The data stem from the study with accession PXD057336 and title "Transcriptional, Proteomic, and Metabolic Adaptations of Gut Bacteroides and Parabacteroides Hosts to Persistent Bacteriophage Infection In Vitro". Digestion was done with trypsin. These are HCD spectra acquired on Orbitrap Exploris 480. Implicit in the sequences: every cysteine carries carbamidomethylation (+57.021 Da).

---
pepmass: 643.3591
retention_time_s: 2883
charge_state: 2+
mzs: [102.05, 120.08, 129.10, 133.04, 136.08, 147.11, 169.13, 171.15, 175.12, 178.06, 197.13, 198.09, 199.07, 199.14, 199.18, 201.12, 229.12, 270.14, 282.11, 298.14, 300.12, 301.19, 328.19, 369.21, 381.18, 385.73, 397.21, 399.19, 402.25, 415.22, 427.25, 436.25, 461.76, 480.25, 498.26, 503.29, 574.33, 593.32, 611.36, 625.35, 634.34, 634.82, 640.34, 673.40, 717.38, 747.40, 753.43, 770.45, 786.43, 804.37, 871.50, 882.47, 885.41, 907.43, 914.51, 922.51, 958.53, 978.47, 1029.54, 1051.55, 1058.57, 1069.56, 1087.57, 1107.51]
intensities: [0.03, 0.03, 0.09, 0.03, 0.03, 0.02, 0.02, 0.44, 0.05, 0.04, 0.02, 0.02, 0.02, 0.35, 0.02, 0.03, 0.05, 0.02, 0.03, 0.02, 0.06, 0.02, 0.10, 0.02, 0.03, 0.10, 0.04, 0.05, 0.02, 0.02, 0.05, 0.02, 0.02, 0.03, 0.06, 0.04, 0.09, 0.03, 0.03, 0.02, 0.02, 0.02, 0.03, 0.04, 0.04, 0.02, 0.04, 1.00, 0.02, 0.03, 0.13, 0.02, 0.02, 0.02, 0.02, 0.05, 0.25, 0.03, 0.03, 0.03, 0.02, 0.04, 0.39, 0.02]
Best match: VVESTPVATAGVR (very high)
PTMs: none
Elemental formula: C55H96N16O19
Precursor error: -0.1 ppm
Cleavages seen: 9 of 12
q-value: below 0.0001
Precursor neutral mass: 1284.704 Da
Order not shown by the fragments: A10-V12
What each peak is: 102.05 = imm(E) | 169.13 = internal PV-CO | 171.15 = a2 | 175.12 = y1 | 197.13 = internal PV | 199.14 = b2 | 201.12 = internal VE-CO | 229.12 = internal VE | 328.19 = b3 | 369.21 = internal TPVA | 385.73 = y8++ | 397.21 = b4-H2O | 402.25 = y4 | 415.22 = b4 | 427.25 = y9-H2O++ | 436.25 = y9++ | 498.26 = b5-H2O | 503.29 = y5 | 574.33 = y6 | 673.40 = y7 | 753.43 = y8-NH3 | 770.45 = y8 | 871.50 = y9 | 958.53 = y10 | 1069.56 = y11-H2O | 1087.57 = y11